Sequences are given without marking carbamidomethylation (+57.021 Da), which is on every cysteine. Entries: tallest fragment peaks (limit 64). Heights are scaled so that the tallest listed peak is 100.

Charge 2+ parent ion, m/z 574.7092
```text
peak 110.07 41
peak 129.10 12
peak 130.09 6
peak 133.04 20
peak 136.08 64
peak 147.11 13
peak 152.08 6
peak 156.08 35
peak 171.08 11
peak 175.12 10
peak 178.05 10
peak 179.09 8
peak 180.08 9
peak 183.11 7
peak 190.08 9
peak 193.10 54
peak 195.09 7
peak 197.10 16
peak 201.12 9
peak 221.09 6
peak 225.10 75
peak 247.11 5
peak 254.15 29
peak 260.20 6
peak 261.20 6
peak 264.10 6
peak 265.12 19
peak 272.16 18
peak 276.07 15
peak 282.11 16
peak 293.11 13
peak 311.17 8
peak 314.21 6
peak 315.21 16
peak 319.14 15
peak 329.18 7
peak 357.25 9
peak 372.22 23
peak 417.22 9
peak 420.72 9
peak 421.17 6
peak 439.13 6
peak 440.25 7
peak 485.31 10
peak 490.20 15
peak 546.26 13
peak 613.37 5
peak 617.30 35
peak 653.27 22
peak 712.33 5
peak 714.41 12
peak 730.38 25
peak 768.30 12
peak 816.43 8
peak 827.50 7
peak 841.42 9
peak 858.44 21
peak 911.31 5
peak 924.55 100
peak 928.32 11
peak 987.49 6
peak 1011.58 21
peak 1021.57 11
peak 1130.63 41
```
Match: GYCDYGNYH
ID confidence: 95%
Mods: only the fixed ones; Calculated monoisotopic mass: 1147.4029 Da; Mass error: +0.8 ppm; Intensity explained: 28%; Backbone bonds with an ion: 6 of 8
Fragment annotation:
```text
peak 110.07 41 imm(H)
peak 129.10 12 unassigned
peak 130.09 6 unassigned
peak 133.04 20 imm(C(cam))
peak 136.08 64 imm(Y)
peak 147.11 13 unassigned
peak 152.08 6 unassigned
peak 156.08 35 y1+
peak 171.08 11 unassigned
peak 175.12 10 unassigned
peak 178.05 10 unassigned
peak 179.09 8 unassigned
peak 180.08 9 unassigned
peak 183.11 7 unassigned
peak 190.08 9 unassigned
peak 193.10 54 a2+
peak 195.09 7 unassigned
peak 197.10 16 unassigned
peak 201.12 9 unassigned
peak 221.09 6 b2+
peak 225.10 75 unassigned
peak 247.11 5 unassigned
peak 254.15 29 unassigned
peak 260.20 6 unassigned
peak 261.20 6 unassigned
peak 264.10 6 unassigned
peak 265.12 19 unassigned
peak 272.16 18 unassigned
peak 276.07 15 unassigned
peak 282.11 16 unassigned
peak 293.11 13 unassigned
peak 311.17 8 unassigned
peak 314.21 6 unassigned
peak 315.21 16 unassigned
peak 319.14 15 y2+
peak 329.18 7 unassigned
peak 357.25 9 unassigned
peak 372.22 23 unassigned
peak 417.22 9 unassigned
peak 420.72 9 unassigned
peak 421.17 6 unassigned
peak 439.13 6 internal-YCD
peak 440.25 7 unassigned
peak 485.31 10 unassigned
peak 490.20 15 y4+
peak 546.26 13 unassigned
peak 613.37 5 unassigned
peak 617.30 35 unassigned
peak 653.27 22 y5+
peak 712.33 5 unassigned
peak 714.41 12 unassigned
peak 730.38 25 unassigned
peak 768.30 12 y6+
peak 816.43 8 unassigned
peak 827.50 7 unassigned
peak 841.42 9 unassigned
peak 858.44 21 unassigned
peak 911.31 5 unassigned
peak 924.55 100 unassigned
peak 928.32 11 y7+
peak 987.49 6 unassigned
peak 1011.58 21 unassigned
peak 1021.57 11 unassigned
peak 1130.63 41 unassigned
```

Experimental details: The sample was prepared from Mus musculus. Sample details: strain: EGFP-SSC cell line; material: spermatogonial stem cell lysate; time: 48 h differentiation co-culture; extract: biotin-streptavidin peptide pull-down, on-bead digest. Proteins were cut into peptides with trypsin. The instrument used was Orbitrap Fusion Lumos. The software merged each recognised isotope cluster into one peak at charge 1.